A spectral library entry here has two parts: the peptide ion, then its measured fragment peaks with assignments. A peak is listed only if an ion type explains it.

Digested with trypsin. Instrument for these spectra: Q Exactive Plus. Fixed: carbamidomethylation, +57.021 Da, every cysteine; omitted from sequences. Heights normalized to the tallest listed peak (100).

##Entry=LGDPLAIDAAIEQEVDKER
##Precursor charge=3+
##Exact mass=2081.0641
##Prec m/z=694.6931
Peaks
171.11:20 [b2]|175.12:22 [y1]|
183.15:40 [int PL-CO]|211.14:27 [int PL]|
282.18:24 [int PLA]|286.14:34 [b3]|
432.26:22 [y3]|510.29:14 [int PLAID]|
573.29:14 [y9^2+]|599.65:27 [y16^3+]|
599.98:35 [y16^3+ isotope]|644.33:13 [y11^2+]|
644.83:16 [y11^2+ isotope]|701.84:31 [y12^2+]|
758.38:43 [y13^2+]|775.39:15 [y6]|
793.90:100 [y14^2+]|850.44:32 [y15^2+]|
898.97:55 [y16^2+]|903.45:21 [y7]|
985.00:17 [y18^2+]|1032.49:39 [y8]|
1145.57:35 [y9]|1216.61:15 [y10]|
1402.67:26 [y12]
Confidence: very high, 99%

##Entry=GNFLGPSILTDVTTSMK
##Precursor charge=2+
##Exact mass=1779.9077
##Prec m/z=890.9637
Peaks
172.07:31 [b2]|201.12:11 [int SI]|
319.14:83 [b3]|472.21:6 [b5-NH3]|
489.24:7 [b5]|567.28:10 [y5]|
646.84:17 [y12^2+]|781.37:8 [y7]|
882.42:18 [y8]|995.51:47 [y9]|
1108.59:10 [y10]|1292.67:57 [y12]|
1349.70:100 [y13]|1462.78:7 [y14]
Confidence: very high, 99%